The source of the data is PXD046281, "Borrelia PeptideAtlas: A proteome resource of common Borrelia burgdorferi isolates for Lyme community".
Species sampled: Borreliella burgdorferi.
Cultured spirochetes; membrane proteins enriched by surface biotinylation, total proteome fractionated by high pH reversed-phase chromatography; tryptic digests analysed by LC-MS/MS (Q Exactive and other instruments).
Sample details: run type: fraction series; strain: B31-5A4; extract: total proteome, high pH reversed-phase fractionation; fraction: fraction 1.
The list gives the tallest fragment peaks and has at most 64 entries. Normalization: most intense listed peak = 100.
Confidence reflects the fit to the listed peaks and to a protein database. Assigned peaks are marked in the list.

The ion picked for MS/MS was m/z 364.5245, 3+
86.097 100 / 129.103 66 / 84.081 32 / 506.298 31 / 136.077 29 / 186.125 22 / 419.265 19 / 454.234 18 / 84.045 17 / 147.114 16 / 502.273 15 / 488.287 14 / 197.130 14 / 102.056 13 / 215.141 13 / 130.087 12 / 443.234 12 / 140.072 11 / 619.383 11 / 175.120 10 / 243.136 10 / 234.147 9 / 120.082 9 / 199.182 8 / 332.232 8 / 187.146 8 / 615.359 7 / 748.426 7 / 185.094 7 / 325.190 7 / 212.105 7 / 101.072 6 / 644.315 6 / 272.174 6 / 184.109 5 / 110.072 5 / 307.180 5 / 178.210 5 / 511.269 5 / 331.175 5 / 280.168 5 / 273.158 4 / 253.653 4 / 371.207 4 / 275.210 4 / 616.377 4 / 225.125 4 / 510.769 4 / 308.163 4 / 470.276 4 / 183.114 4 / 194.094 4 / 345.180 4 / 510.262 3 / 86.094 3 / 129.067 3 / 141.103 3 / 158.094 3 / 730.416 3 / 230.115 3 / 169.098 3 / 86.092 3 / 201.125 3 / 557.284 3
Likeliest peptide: no peptide assigned
Neutral mass: 1090.552 Da